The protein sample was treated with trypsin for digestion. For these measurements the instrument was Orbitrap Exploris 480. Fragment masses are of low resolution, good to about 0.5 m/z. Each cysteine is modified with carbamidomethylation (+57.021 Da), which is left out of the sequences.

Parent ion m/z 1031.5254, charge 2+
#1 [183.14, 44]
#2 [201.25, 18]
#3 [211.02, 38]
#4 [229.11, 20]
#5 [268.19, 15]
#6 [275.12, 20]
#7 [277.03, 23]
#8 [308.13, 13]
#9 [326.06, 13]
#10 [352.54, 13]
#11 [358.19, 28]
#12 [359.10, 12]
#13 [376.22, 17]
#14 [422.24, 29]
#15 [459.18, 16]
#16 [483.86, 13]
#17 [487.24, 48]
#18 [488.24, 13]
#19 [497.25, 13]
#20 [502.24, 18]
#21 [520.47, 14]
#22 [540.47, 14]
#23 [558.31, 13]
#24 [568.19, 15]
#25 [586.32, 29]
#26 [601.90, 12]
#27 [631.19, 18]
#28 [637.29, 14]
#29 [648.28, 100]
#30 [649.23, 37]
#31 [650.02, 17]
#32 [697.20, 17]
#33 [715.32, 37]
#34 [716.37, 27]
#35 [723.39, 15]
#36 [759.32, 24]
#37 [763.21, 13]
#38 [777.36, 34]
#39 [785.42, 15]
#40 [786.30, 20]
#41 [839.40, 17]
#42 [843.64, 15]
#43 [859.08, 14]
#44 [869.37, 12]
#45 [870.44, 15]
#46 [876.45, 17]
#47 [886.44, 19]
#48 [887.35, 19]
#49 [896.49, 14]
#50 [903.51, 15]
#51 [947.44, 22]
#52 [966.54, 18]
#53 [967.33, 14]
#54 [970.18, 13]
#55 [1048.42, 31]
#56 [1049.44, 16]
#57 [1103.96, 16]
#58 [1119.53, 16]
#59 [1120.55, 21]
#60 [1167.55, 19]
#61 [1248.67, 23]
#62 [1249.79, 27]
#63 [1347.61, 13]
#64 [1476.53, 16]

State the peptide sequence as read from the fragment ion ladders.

The precursor has m/z 1031.5254 and charge 2+, which gives a neutral mass of 2061.036 Da.

y series from the C-terminal end, starting value H2O + H+ (19.018):
y2 275.12: +256.10 = a gap consistent with K/Q + K/Q
y3 422.24: +147.12 = F
y5 648.28: +226.04 = a gap that may be E + P, or L/I + L/I (this step gives no order)
y6 777.36: +129.08 = E
y7 876.45: +99.09 = V
y8 947.44: +70.99 = A
y9 1048.42: +100.98 = T
y10 1119.53: +71.11 = A
y11 1248.67: +129.14 = E
y12 1347.61: +98.94 = V
Remainder from the last y ion to MH+: 714.43 = a stretch that the mass alone does not identify

b series, read from the N-terminus, beginning at a proton (1.007):
b2 229.11: +228.10 = a gap that may be D + L/I, or E + V, or M + P, or N + N (this step gives no order)
b3 326.06: +96.95 = P
b5 586.32: +260.26 = a gap that may be E + M, or F + L/I, or L/I + M(+15.99), or P + Y (this step gives no order)
b6 715.32: +129.00 = E

From these steps alone: [gap 228.10]P[gap 260.26]EVEATAVE[gap 226.04]F[gap 256.10].

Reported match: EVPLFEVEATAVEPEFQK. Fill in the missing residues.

228.10 = EV (calculated 228.111)
260.26 = LF (calculated 260.152)
226.04 = PE (calculated 226.095)
256.10 = QK (calculated 256.154)
Calculated mass 2061.031 Da; observed 2061.036 Da.

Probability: 99%
Fragment assignments: 211.02 -> b2-H2O, 229.11 -> b2, 275.12 -> y2, 308.13 -> b3-H2O, 326.06 -> b3, 422.24 -> y3, 558.31 -> a5, 568.19 -> b5-H2O, 586.32 -> b5, 648.28 -> y5, 649.23 -> y5 isotope, 715.32 -> b6, 759.32 -> y6-H2O, 777.36 -> y6, 876.45 -> y7, 947.44 -> y8, 1048.42 -> y9, 1049.44 -> y9 isotope, 1119.53 -> y10, 1248.67 -> y11, 1347.61 -> y12